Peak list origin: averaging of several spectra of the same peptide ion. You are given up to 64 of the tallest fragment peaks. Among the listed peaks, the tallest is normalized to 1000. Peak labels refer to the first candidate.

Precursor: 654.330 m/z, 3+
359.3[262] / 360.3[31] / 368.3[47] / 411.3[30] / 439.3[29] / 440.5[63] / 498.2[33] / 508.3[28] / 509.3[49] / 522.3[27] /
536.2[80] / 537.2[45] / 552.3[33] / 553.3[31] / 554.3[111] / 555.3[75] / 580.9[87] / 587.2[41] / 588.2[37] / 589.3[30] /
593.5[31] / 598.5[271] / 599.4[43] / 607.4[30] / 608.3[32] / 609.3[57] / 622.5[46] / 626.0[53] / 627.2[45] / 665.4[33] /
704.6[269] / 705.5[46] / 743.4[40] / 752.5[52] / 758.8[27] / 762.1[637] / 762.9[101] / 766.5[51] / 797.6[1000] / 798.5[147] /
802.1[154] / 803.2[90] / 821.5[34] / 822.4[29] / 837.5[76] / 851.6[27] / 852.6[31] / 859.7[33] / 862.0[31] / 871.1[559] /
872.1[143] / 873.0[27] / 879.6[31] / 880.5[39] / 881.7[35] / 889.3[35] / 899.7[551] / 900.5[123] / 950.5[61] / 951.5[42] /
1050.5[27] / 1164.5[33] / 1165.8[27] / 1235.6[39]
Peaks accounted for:
y3: 359.3
y7: 743.4
y8: 880.5
y11++: 598.5
y13++: 704.6
y14++: 762.1
y15++: 797.6
y16++: 871.1
y17++: 899.7
b3: 368.3
b4: 439.3
b5: 554.3
b7: 766.5
b15++: 802.1
b5-H2O: 536.2
y3 iso1: 360.3
Top hit: YGFADVLSLDHVGLDPSR
Confidence in the match: 99%
Alternatives: nothing close
Mods: none
Calculated mass: 1959.9690 Da
Intensity explained: 64%
Backbone bonds with an ion: 9 of 17

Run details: Species: Escherichia coli. Fragmentation was carried out by CID. Low-resolution MS/MS; allow 0.5 m/z on fragment masses.